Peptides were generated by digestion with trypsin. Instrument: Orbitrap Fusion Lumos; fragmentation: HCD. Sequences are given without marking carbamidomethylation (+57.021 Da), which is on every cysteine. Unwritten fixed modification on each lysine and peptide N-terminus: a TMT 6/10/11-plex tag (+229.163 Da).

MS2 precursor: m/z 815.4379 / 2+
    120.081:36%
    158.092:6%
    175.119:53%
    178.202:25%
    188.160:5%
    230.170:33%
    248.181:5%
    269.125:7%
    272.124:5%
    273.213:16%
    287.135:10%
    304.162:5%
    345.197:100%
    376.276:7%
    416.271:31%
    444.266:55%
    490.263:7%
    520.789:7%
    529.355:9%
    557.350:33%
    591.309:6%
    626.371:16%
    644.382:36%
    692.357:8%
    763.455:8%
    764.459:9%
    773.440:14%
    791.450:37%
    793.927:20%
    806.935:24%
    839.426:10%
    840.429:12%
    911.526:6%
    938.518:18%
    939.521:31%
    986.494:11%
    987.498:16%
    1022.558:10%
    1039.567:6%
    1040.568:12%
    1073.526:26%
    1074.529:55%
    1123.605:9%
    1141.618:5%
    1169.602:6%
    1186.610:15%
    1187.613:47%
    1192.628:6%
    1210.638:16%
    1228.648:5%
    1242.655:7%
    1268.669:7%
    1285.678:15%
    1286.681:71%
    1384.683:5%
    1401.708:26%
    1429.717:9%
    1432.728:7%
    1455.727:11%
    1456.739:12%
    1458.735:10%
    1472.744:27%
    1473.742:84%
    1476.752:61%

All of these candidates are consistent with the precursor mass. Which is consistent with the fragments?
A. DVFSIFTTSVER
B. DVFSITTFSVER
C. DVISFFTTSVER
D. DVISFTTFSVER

Candidate C, DVISFFTTSVER. In terms of matched b and y ions, the counts are 13 for A, 9 for B, 17 for C and 13 for D.

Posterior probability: 0.99
Annotated peaks:
175.119 y1
304.162 y2
490.263 y4
591.309 y5
692.357 y6
839.426 y7
986.494 y8
1073.526 y9
1186.610 y10
1285.678 y11
345.197 b1
444.266 b2
557.350 b3
644.382 b4
791.450 b5
938.518 b6
1039.567 b7
158.092 y1-NH3
287.135 y2-NH3
626.371 b4-H2O
773.440 b5-H2O
416.271 a2
529.355 a3
763.455 a5
120.081 F immonium
230.170 whole tag